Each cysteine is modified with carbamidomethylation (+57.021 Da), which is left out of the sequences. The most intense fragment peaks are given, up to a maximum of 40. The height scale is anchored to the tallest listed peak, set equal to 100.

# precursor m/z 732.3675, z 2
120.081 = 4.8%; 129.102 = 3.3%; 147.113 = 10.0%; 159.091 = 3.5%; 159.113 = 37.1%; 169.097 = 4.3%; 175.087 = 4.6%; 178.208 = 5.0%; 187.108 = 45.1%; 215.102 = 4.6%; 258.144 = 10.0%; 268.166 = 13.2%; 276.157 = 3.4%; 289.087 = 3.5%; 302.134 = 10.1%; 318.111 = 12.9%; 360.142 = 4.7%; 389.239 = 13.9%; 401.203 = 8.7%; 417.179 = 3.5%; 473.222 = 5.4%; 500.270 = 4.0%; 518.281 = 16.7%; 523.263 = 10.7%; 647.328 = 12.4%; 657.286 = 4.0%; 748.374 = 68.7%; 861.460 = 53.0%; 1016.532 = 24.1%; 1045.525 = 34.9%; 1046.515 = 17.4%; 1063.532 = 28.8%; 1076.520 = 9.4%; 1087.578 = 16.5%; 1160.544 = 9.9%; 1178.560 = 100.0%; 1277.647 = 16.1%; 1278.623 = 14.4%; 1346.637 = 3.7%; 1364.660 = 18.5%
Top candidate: VSVDW(+15.99)LTEELEK (confidence 0.90)
Formula: C65H102N14O24 | Intensity explained: 84% | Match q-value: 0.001 | Organism: Trichoplusia ni | Observed mass: 1462.720 Da
Annotation: 147.11 is y1; 276.16 is y2; 389.24 is y3; 518.28 is y4; 647.33 is y5; 748.37 is y6; 861.46 is y7; 1063.53 is y8; 1178.56 is y9; 1364.66 is y11; 187.11 is b2; 401.20 is b4; 129.10 is y1-18; 258.14 is y2-18; 500.27 is y4-18; 1045.53 is y8-18; 1046.52 is y8-17; 523.26 is y8-18(2+); 1160.54 is y9-18; 169.10 is b2-18; 268.17 is b3-18; 159.11 is a2; 215.10 is int VD; 302.13 is int SVD; 318.11 is int DW(+15.99); 360.14 is int TEE; 417.18 is int VDW(+15.99); 473.22 is int LTEE; 159.09 is imm W

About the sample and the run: Species listed for the study: Spodoptera frugiperda and Trichoplusia ni. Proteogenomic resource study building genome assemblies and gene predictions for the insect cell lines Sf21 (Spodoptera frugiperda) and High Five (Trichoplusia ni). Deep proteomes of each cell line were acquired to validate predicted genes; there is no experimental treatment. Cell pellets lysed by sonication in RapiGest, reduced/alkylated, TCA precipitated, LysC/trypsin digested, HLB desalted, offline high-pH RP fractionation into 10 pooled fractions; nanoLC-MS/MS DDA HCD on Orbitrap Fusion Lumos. Sample details: strain: High Five; material: cells; extract: tryptic peptides, high pH reversed-phase prefractionated; method: MaxQuant Andromeda peak list, HCD FTMS. Protease for the digest: trypsin. Where isotope peaks gave a fragment's charge, it was converted to its singly charged m/z.